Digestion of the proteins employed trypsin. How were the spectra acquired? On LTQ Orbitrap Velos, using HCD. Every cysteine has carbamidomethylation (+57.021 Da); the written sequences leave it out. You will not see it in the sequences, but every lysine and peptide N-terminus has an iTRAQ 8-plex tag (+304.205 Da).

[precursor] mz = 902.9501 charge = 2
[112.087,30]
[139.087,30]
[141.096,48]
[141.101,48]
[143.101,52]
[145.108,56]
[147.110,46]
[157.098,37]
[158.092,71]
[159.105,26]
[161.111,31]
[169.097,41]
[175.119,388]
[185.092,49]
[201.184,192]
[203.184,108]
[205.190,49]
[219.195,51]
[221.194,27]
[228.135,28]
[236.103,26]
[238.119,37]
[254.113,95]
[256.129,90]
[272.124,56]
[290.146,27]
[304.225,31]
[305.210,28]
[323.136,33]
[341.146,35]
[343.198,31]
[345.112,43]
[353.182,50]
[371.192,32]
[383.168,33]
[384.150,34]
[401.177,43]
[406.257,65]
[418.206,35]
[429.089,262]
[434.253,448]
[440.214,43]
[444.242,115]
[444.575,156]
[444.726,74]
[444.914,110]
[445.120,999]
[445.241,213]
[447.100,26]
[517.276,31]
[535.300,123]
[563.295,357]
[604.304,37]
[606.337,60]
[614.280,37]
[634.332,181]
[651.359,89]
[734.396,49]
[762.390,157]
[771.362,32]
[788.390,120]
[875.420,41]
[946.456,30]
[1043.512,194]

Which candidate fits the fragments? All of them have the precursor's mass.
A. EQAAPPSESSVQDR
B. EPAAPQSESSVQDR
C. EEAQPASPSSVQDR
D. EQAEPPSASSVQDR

C fits best.

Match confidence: confident, 99%
Fragment ions: {"b1": 434.253, "y1": 175.119, "b2": 563.295, "y10": 1043.512, "b3": 634.332, "b4": 762.390, "a2": 535.300, "y7": 788.390, "SPS-H2O internal": 254.113, "PAS internal": 256.129, "y1-NH3": 158.092, "a1": 406.257, "a3": 606.337, "SPS internal": 272.124, "PASP internal": 353.182, "a4": 734.396, "y3-NH3": 401.177, "PASPS internal": 440.214, "y8": 875.420, "PSSVQD internal": 614.280, "PAS-H2O internal": 238.119, "y5": 604.304, "y3": 418.206, "y7-NH3": 771.362, "PSSV internal": 371.192, "y4": 517.276, "y9": 946.456, "immonium R-NH3": 112.087, "whole tag": 305.210, "y2": 290.146}